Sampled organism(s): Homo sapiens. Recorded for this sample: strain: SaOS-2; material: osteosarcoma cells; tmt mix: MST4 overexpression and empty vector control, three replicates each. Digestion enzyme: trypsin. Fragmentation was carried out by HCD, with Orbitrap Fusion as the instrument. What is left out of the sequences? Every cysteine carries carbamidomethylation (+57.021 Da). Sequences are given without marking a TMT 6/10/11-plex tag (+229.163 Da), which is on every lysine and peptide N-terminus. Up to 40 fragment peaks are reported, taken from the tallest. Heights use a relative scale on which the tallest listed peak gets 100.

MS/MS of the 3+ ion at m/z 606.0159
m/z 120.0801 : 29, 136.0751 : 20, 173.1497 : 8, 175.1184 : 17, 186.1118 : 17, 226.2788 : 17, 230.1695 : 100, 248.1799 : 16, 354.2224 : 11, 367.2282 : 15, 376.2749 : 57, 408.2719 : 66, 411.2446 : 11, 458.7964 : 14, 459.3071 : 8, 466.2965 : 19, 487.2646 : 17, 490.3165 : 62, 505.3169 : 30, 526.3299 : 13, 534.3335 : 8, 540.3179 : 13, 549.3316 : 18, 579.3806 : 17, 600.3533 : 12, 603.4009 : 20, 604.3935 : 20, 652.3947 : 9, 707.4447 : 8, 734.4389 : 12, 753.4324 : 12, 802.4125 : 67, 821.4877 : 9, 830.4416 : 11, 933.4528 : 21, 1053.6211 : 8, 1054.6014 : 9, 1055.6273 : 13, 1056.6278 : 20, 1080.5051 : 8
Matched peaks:
  120.08 F immonium
  230.17 tag ion
  354.22 b4 2+
  367.23 b1
  376.27 y1
  411.24 b5 2+
  466.30 b2
  505.32 y2
  579.38 b3
  707.44 b4
  753.43 y4
  821.49 b5
Ranking: {"HVLQNLETFEK": 0.99}
Elemental formula: C77[13C]8H136N18[15N]2O23 | Calculated mass: 1815.0296 Da | Bond coverage: 8 of 10 | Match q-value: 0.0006 | Organism: Homo sapiens